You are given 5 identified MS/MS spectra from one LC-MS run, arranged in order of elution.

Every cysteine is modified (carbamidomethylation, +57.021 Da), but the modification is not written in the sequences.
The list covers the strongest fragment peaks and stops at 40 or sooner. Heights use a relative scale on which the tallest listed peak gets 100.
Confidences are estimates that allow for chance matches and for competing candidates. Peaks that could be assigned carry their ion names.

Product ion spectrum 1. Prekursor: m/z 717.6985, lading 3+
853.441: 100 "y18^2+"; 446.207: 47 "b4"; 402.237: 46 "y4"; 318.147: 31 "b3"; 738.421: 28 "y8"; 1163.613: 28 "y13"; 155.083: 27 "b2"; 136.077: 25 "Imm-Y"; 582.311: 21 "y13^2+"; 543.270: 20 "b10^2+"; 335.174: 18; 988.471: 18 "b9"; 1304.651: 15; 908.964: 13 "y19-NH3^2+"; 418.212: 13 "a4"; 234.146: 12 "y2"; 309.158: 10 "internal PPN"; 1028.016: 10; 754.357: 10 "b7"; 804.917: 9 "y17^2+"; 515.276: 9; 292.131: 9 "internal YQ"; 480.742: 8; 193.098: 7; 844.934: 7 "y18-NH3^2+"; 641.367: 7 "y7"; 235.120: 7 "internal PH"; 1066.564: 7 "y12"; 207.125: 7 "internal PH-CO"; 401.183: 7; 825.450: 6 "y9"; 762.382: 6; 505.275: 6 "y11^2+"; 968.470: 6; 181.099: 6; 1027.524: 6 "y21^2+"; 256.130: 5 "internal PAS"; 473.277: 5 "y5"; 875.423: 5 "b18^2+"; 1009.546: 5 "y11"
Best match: PGYQPPNPHPGPSSPPAAPASK
Match confidence: 0.99
Bond coverage: 15 of 21
Protein match: Ribonuclease P protein subunit p25 (RPP25, Q9BUL9)
Residues the ladder does not order: P6-N7, P8-H9, P12-S13, P16-A17, P19-A20, S21-K22

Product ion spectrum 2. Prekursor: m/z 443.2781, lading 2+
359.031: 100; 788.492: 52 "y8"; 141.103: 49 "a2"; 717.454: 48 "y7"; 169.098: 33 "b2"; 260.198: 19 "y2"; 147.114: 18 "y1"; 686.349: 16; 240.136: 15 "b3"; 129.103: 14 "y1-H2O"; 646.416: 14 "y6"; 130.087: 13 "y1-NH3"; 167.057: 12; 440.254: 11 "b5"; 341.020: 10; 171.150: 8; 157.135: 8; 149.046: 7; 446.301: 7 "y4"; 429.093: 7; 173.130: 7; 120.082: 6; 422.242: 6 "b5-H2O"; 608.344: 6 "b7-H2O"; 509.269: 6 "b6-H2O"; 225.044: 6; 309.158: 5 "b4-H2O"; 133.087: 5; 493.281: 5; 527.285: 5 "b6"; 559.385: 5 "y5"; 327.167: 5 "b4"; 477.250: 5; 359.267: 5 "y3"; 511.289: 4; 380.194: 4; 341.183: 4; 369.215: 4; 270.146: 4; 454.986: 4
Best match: PAASLSVLK
Match confidence: 0.99
Bond coverage: 8 of 8
Protein match: Ribonuclease P protein subunit p25 (RPP25, Q9BUL9)
Residues the ladder does not order: none

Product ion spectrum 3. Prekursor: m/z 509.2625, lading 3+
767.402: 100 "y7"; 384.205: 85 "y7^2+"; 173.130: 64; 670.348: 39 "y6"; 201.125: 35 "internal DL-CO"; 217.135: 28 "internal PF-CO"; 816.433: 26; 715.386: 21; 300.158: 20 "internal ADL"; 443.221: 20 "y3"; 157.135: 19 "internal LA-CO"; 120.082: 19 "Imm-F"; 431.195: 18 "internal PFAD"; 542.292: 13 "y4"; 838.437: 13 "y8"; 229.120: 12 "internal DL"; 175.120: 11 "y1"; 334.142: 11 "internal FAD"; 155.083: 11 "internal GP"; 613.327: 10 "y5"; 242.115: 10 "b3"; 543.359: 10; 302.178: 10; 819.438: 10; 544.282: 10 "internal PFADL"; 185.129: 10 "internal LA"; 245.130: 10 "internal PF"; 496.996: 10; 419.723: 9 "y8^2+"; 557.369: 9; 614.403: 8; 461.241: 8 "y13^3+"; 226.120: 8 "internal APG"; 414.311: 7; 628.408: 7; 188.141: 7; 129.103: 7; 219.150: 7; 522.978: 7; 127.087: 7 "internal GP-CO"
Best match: SGPFADLAPGAVHMR
Match confidence: 0.99
Bond coverage: 9 of 14
Protein match: Ribonuclease P protein subunit p25 (RPP25, Q9BUL9)
Residues the ladder does not order: S1-G2, F4-L7, H13-M14

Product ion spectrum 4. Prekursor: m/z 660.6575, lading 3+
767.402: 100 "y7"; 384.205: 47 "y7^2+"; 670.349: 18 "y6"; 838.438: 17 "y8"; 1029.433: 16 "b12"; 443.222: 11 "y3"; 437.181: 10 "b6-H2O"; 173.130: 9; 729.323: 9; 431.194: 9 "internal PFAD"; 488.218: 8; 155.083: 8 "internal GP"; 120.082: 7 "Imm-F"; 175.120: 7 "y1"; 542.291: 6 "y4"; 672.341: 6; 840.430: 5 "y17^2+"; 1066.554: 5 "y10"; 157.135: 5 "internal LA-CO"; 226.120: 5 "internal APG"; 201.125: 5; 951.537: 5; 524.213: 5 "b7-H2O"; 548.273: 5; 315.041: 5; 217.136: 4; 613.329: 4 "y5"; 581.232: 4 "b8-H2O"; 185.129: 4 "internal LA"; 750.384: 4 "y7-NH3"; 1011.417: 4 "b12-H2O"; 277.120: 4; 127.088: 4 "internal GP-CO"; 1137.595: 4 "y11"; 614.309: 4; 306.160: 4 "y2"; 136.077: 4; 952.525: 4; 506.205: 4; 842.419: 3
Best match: EGGGPGSGPFADLAPGAVHMR
Match confidence: 0.99
Bond coverage: 12 of 20
Protein match: Ribonuclease P protein subunit p25 (RPP25, Q9BUL9)
Residues the ladder does not order: E1-G4, P5-F10

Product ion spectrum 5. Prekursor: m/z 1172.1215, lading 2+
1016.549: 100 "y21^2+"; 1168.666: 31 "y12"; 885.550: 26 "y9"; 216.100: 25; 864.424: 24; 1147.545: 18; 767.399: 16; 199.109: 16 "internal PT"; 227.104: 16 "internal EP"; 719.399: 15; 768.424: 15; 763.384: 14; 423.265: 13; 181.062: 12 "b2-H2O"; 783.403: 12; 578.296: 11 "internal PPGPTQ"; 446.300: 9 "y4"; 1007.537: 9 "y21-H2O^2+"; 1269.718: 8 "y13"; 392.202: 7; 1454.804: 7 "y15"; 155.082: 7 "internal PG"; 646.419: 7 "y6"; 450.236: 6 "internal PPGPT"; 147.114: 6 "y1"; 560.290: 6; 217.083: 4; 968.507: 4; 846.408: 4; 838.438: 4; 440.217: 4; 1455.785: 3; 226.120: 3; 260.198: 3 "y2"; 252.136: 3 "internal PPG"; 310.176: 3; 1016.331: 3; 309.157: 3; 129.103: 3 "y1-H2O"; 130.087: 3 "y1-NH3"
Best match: [-17.0265]-QSLPPGPTQGQTPGEPAASLSVLK
Match confidence: 0.90
Bond coverage: 9 of 23
Protein match: Ribonuclease P protein subunit p25 (RPP25, Q9BUL9)
Residues the ladder does not order: Q1-L3, P4-Q9, G10-Q11, P13-E15, P16-A18, S19-L20, S21-V22

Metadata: The material is from Homo sapiens. MS2 fragmentation method: HCD.